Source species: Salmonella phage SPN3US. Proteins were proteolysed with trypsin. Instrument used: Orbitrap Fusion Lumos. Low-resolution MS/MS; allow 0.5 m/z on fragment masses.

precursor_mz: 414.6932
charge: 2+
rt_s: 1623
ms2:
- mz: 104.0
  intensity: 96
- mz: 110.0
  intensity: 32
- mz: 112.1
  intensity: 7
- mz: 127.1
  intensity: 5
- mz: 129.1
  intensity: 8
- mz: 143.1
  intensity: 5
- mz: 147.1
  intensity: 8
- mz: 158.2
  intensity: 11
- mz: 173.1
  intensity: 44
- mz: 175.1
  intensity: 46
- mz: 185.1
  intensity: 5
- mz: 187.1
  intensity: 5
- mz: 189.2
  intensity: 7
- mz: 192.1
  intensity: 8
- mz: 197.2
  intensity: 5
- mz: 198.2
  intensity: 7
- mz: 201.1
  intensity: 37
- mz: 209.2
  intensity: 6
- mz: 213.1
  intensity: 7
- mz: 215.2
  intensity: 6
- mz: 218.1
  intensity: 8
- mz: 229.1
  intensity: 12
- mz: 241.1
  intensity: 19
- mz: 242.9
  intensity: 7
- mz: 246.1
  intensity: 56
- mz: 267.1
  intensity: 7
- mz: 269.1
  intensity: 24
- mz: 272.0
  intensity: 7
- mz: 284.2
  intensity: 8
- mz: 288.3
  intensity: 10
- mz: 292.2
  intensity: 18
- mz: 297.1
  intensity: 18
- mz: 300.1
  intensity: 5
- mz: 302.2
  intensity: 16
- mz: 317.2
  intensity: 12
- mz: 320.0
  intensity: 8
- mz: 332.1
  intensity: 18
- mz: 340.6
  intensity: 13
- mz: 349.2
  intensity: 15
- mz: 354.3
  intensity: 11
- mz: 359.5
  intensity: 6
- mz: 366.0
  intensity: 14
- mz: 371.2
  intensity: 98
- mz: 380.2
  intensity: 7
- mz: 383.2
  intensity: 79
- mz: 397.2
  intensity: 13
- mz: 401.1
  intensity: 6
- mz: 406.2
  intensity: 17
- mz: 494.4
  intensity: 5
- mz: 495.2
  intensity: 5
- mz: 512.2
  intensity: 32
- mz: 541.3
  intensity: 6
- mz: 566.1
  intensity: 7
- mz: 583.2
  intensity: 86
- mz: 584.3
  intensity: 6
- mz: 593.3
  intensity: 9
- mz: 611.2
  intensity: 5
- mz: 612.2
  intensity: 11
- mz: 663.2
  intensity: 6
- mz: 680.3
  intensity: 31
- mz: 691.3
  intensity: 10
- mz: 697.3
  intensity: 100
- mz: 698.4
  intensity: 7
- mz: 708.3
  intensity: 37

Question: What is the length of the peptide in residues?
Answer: 7 residues.

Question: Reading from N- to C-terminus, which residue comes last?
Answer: It is arginine (R).

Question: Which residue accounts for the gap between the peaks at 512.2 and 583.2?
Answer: With a residue mass of 71.0, alanine (A) matches the gap of 71.0.

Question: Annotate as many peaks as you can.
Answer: 175.1 [y1 +R], 383.2 [y3 +HA], 512.2 [y4 +E], 583.2 [y5 +A], 697.3 [y6 +N], 349.2 [y6^2], 317.2 [b3 +MNA], 300.1 [b3-17], 566.1 [b5-17], 218.1 [a2], 229.1 [b2-17 or y2-17], 246.1 [y2 or b2], 292.2 [y5^2 or b5^2], 110.0 [imm. H], 584.3 [y5+i], 698.4 [y6+i]

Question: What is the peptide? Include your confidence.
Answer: MNAEHAR
Reliability: 99%